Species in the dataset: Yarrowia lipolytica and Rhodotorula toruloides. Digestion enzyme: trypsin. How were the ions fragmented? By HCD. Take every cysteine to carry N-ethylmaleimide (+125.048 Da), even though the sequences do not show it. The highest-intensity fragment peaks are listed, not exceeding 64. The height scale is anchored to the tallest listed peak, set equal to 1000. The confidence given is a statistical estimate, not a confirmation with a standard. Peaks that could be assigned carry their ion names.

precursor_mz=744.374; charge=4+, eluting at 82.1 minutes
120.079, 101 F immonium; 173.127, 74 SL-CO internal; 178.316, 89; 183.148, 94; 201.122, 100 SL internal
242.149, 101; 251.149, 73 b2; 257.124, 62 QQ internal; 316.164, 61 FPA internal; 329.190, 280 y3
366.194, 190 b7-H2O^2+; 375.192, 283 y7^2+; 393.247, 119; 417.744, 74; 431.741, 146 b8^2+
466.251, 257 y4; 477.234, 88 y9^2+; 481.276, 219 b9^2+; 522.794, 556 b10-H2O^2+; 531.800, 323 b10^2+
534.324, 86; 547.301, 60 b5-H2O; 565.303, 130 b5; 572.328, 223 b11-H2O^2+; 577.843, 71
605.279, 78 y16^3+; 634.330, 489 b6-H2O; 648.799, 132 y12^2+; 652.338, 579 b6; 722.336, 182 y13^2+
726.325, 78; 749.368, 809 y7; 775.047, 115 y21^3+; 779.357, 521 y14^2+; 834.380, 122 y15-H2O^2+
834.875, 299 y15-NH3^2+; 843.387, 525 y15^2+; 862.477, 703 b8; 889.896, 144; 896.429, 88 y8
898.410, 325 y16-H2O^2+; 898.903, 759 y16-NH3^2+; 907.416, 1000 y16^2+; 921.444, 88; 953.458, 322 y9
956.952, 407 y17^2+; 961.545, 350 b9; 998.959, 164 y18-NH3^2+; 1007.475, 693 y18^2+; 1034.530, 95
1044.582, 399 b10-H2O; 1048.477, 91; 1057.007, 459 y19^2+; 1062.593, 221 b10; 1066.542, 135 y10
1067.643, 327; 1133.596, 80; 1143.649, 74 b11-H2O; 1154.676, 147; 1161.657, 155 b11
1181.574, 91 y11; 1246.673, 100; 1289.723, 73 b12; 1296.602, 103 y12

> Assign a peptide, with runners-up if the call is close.
  HLNSLSPIVTVQQNFDDLGFPADHPGR - almost certain

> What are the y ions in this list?
y3, y4, y7, y8, y9, y10, y11, y12, y13, y14, y15, y16, y17, y18, y19 and y21.

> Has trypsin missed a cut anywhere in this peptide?
No, none.

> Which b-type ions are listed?
b2, b5, b6, b8, b9, b10, b11 and b12.

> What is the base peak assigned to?
That peak, m/z 907.416, is y16^2+: the last 16 residues (QQNFDDLGFPADHPGR), charge 2+.